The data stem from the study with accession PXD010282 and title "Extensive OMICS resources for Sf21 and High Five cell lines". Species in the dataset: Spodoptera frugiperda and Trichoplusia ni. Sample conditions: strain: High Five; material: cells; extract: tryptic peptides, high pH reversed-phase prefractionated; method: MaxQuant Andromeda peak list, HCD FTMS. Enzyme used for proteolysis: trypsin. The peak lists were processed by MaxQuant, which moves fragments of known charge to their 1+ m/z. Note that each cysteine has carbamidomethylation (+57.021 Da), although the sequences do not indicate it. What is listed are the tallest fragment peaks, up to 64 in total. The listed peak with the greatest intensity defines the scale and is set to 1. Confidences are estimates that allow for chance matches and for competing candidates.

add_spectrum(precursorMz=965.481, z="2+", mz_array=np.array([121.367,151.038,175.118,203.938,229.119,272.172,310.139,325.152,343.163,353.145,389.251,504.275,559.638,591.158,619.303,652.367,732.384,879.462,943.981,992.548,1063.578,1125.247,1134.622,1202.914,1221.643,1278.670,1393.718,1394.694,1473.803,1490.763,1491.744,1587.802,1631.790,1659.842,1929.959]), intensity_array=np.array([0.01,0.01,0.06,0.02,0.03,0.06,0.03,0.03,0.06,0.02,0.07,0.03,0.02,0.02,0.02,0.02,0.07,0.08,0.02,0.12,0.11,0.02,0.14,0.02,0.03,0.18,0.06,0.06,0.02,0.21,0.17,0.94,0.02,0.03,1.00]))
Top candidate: LDNPPN[Deamidated]GSAALFIDDTLR
Chance of being right: 0.99
PTMs: deamidation on N6 | Theoretical neutral mass: 1928.9480 Da | Backbone bonds with an ion: 15 of 17 | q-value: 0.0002 | Source protein: Phosphatidylinositol-binding clathrin assembly protein LAP isoform X1 (LOC113499322, A0A7E5W4X5) | Residues: 344-361 | Organism: Trichoplusia ni | Measured neutral mass: 1928.947 Da
Assignments: 175.118 -> y1+, 229.119 -> b2+, 310.139 -> int(PPN[Deamidated]), 325.152 -> b3-H2O+, 343.163 -> b3+, 389.251 -> y3+, 504.275 -> y4+, 619.303 -> y5+, 732.384 -> y6+, 879.462 -> y7+, 992.548 -> y8+, 1063.578 -> y9+, 1134.622 -> y10+, 1221.643 -> y11+, 1278.670 -> y12+, 1393.718 -> y13+, 1490.763 -> y14+, 1587.802 -> y15+, 1929.959 -> precursor+